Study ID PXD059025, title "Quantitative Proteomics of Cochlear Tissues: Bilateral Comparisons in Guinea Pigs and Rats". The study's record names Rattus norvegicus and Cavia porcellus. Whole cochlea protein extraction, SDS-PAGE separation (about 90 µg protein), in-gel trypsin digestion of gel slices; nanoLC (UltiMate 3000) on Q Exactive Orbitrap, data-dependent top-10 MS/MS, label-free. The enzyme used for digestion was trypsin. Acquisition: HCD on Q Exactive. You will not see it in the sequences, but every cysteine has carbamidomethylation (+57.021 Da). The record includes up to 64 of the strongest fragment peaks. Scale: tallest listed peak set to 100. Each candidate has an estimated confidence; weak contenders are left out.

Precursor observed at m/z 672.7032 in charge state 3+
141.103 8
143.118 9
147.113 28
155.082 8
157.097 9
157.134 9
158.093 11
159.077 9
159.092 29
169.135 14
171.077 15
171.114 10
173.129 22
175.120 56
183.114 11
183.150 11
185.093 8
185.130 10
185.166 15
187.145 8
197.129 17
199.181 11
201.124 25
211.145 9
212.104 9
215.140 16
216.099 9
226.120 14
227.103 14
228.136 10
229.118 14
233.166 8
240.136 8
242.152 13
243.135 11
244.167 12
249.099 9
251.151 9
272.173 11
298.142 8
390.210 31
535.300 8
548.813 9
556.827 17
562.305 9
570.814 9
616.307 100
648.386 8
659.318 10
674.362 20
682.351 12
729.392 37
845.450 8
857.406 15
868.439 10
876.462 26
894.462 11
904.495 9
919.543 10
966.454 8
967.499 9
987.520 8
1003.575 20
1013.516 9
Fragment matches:
ion	m/z
y6	616.31
y1	175.12
y7	729.39
y4	390.21
y8	876.46
b9	1003.58
y1-NH3	158.09
b2	157.10
internal AGS	216.10
b10-NH3++	562.31
y9	1013.52
b10++	570.81
internal PEA	298.14
b6	648.39
b5	535.30
Ranking:
- VGLQHLQLNHFIPEAGSR (secure, 99%)
Modifications: none
Calculated monoisotopic mass: 2015.0701 Da
Mass error: +8.8 ppm
Share of listed intensity explained: 37%
Source protein: Collagen type VI alpha 3 chain (COL6A3, A0A286XZP1)
Residues: 1080-1097
Residues the ladder does not order: V1-G2, L3-H5, Q7-N9, P13-E14, A15-S17